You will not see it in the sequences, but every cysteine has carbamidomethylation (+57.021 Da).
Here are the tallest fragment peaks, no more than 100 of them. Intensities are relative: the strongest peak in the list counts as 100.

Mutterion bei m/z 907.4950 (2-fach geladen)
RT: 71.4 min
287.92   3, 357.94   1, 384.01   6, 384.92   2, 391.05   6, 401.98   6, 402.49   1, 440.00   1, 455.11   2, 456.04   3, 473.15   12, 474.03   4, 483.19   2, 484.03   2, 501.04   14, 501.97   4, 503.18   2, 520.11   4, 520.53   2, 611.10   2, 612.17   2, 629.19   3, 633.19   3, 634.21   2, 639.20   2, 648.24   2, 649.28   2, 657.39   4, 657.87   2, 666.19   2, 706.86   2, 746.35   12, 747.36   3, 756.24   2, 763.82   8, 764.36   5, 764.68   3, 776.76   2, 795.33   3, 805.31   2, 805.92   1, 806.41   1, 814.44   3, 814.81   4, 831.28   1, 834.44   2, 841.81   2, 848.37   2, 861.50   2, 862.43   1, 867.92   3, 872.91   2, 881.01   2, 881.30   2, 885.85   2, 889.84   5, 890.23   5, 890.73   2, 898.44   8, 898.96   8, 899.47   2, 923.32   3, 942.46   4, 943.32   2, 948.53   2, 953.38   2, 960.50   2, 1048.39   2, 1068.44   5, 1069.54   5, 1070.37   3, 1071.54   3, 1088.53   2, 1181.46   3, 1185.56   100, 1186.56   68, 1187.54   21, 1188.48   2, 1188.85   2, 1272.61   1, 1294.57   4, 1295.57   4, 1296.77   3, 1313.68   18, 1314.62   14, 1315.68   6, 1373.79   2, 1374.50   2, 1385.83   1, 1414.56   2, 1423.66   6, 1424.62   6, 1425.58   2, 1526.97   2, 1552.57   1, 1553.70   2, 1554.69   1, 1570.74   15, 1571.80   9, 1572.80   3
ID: WTNVKPQVDLIEFPK, very strong, 99%
Mods: none; Monoisotopic mass: 1812.9774 Da; Precursor mass error: -1.1 ppm; Bonds covered: 12 of 14; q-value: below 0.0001; Precursor neutral mass: 1812.975 Da
Peak labels:
y3 391.05
y4 520.11
y5 633.19
y6 746.35
y7 861.50
y8 960.50
y10 1185.56
y11 1313.68
y11^2 657.39
y12^2 706.86
y13^2 763.82
y14^2 814.44
b2 287.92
b3 401.98
b4 501.04
b5 629.19
b8 953.38
b9 1068.44
b10 1181.46
b11 1294.57
b12 1423.66
b13 1570.74
y8-18 942.46
y9-17 1071.54
y11-18 1295.57
b3-18 384.01
a4 473.15
p-18^2 898.44
b4 13C 501.97
y6 13C 747.36
y7 13C 862.43
y8-18 13C 943.32
y10 13C 1186.56
y11-18 13C 1296.77
y11 13C 1314.62
b12 13C 1424.62
b13 13C 1571.80

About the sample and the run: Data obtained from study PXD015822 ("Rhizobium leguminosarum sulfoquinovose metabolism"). Species of origin: Rhizobium cf. leguminosarum. Sample details: material: whole cell lysate; treatment: sulfoquinovose. Proteolysis was carried out with trypsin. Setup: LTQ Orbitrap Elite, CID. Low-resolution MS/MS; allow 0.5 m/z on fragment masses.